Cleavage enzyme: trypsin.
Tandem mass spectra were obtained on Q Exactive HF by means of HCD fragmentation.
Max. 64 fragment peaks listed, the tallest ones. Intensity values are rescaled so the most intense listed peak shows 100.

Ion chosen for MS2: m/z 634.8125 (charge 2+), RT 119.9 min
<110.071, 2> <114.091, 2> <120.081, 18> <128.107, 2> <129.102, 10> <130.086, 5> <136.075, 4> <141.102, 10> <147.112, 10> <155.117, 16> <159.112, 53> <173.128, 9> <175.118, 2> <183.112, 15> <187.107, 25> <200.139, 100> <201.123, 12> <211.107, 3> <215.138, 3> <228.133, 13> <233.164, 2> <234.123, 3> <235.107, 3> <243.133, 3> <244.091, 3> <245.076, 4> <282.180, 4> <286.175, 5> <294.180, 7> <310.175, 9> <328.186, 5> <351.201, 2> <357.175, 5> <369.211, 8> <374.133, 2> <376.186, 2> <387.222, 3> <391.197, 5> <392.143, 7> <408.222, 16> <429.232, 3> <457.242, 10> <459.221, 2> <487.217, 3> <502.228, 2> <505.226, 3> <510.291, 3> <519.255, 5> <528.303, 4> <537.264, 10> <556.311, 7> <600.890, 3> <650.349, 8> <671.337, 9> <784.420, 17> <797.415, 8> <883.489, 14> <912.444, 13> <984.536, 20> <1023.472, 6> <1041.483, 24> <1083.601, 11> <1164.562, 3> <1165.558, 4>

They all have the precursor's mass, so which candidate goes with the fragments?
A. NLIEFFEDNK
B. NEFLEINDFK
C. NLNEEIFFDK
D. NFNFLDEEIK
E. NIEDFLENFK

Option E.

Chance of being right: 99%
Fragment annotation: 120.081: imm. F, 129.102: y1-H2O, 130.086: y1-NH3, 147.112: y1, 200.139: a2, 211.107: b2-NH3, 215.138: internal IE-CO, 228.133: b2, 243.133: internal IE, 244.091: internal EN, 245.076: internal ED, 294.180: y2, 357.175: b3, 374.133: internal EDF-H2O, 376.186: internal DFL, 391.197: y3-NH3, 392.143: internal EDF, 408.222: y3, 505.226: internal IEDF, 519.255: y4-H2O, 537.264: y4, 650.349: y5, 797.415: y6, 912.444: y7, 1023.472: y8-H2O, 1041.483: y8